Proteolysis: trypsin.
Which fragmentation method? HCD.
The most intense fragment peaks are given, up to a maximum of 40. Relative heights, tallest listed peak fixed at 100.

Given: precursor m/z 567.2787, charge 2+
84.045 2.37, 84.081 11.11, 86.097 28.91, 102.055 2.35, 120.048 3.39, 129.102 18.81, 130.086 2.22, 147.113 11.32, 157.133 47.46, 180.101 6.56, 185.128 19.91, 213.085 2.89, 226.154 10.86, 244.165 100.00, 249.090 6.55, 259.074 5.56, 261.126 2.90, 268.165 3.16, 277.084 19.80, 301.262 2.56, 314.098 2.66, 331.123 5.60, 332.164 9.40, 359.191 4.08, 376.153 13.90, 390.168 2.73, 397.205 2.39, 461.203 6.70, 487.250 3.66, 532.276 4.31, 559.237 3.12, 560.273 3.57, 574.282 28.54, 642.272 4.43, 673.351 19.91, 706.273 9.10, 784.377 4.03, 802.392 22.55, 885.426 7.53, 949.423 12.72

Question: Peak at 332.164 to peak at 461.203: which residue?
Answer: They sit 129.039 apart, and that matches glutamate (E) (residue mass 129.043).

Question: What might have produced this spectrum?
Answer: ALM(ox)EVSQDPK [secure]

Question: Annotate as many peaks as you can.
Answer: 244.17 y2; 157.13 a2; 86.10 immonium L/I; 574.28 y5; 802.39 y7; 185.13 b2; 673.35 y6; 277.08 internal M(ox)E; 129.10 y1-H2O; 376.15 internal M(ox)EV; 949.42 y8; 147.11 y1; 84.08 immonium K-NH3; 226.15 y2-H2O; 332.16 b3; 885.43 y8-CH4SO; 461.20 b4; 249.09 internal M(ox)E-CO; 331.12 internal SQD; 259.07 internal M(ox)E-H2O; 532.28 a5; 359.19 y3; 784.38 y7-H2O; 487.25 y4; 560.27 b5; 268.17 b3-CH4SO; 261.13 internal LM(ox); 213.09 internal DP; 390.17 internal LM(ox)E; 397.21 b4-CH4SO; 84.05 immonium E-H2O; 102.06 immonium E; 130.09 y1-NH3

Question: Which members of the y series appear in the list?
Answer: y1, y2, y3, y4, y5, y6, y7 and y8.